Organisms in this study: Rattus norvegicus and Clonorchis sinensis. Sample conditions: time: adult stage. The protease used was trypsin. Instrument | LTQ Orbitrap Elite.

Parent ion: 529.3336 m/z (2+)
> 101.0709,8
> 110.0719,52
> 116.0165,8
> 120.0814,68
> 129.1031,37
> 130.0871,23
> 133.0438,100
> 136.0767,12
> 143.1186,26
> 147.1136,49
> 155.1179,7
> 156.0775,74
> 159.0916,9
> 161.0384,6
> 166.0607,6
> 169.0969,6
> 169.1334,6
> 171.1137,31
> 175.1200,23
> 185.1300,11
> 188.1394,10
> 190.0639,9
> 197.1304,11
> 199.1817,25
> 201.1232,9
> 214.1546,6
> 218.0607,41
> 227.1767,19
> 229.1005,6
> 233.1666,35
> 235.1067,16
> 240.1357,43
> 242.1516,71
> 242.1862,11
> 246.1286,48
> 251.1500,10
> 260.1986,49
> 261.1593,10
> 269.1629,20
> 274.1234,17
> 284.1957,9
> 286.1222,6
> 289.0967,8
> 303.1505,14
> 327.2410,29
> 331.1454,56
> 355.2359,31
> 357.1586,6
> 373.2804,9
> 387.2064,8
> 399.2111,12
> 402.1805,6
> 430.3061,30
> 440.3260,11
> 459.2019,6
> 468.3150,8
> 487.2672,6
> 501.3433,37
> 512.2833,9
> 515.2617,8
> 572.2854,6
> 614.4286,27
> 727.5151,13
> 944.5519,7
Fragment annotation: immonium C(cam) at 133.04; int. LAG at 242.15; b3 at 331.15; y2 at 260.20; y1 at 147.11; y1-H2O at 129.10; y5 at 501.34; b2 at 171.11; int. LLAG at 355.24; y4 at 430.31; y6 at 614.43; a2 at 143.12; y1-NH3 at 130.09; a3 at 303.15; y7 at 727.52; y2-H2O at 242.19; y3 at 373.28; int. C[+57.0215]LL at 387.21
Top hit: LGC[+57.0215]LLAGLLK (very strong, 99%)
PTMs: carbamidomethylation on C3
Elemental formula: C48H88N12O12S
Precursor mass error: +15.2 ppm
Observed mass: 1056.653 Da
Residues the ladder does not order: L1-G2